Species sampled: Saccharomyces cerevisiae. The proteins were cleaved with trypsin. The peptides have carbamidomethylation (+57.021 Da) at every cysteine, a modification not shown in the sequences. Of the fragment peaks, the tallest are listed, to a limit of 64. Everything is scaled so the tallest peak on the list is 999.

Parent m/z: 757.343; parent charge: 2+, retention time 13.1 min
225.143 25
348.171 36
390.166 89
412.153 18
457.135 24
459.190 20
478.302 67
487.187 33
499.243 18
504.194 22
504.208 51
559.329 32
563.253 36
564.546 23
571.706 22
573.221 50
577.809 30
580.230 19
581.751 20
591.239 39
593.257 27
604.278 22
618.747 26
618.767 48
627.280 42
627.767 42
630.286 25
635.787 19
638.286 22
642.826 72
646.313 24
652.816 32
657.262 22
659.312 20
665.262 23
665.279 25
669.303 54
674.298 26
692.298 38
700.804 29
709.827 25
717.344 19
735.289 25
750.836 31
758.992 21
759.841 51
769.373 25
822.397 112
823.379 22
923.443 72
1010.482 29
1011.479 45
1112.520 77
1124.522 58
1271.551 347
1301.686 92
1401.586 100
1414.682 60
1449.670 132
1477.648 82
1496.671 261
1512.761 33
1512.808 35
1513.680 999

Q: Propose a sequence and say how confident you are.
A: LEM(+15.99)NSTNDDFAIK
Certainty: very strong, 99%

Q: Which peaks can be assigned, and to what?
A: 390.166 -> b3, 478.302 -> y4, 487.187 -> b4-NH3, 504.208 -> b4, 591.239 -> b5, 627.280 -> y11-H2O^2, 627.767 -> y11-NH3^2, 692.298 -> b6, 700.804 -> y12^2, 822.397 -> y7, 923.443 -> y8, 1010.482 -> y9, 1124.522 -> y10, 1271.551 -> y11, 1513.680 -> precursor

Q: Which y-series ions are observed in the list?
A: y4, y7, y8, y9, y10, y11 and y12.